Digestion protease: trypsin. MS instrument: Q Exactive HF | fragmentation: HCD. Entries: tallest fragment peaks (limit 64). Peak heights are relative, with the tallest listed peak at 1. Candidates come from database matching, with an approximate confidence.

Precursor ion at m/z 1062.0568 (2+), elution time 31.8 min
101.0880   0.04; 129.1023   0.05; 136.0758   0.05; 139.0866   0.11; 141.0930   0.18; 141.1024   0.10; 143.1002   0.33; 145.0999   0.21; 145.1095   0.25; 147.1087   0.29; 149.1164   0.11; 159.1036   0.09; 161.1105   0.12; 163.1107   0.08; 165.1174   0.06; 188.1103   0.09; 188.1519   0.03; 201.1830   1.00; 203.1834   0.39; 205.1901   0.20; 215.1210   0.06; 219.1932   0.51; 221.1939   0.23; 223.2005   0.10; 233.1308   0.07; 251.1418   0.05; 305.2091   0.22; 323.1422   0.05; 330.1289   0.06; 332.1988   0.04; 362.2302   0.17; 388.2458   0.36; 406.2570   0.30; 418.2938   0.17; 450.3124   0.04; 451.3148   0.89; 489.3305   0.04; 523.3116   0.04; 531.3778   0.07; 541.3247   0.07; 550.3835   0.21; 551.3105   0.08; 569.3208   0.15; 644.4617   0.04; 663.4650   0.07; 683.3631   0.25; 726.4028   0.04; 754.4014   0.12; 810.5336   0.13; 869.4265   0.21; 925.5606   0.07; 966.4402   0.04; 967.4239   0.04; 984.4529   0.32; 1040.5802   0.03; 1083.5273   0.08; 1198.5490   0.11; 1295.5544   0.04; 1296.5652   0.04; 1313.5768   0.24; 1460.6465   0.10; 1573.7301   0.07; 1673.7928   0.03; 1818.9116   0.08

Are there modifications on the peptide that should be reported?
Yes, record an iTRAQ 8-plex tag on the N-terminus and an iTRAQ 8-plex tag on K13.

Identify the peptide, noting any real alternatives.
1) (+304.21)-TYNADDVDDFLVK(+304.21): 99%

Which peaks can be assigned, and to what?
136.0758 [Imm-Y], 305.2091 [tag ion], 330.1289 [int(DDV)], 406.2570 [b(1)], 451.3148 [y(1)], 541.3247 [a(2)], 550.3835 [y(2)], 551.3105 [b(2)-18], 569.3208 [b(2)], 663.4650 [y(3)], 683.3631 [b(3)], 726.4028 [a(4)], 754.4014 [b(4)], 810.5336 [y(4)], 869.4265 [b(5)], 925.5606 [y(5)], 966.4402 [b(6)-18], 967.4239 [b(6)-17], 984.4529 [b(6)], 1040.5802 [y(6)], 1083.5273 [b(7)], 1198.5490 [b(8)], 1295.5544 [b(9)-18], 1296.5652 [b(9)-18 M+1], 1313.5768 [b(9)], 1460.6465 [b(10)], 1573.7301 [b(11)]

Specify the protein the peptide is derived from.
ATPase GET3 (get3, B0JPL9), residues 175 to 187.

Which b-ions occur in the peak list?
b1, b2, b3, b4, b5, b6, b7, b8, b9, b10 and b11.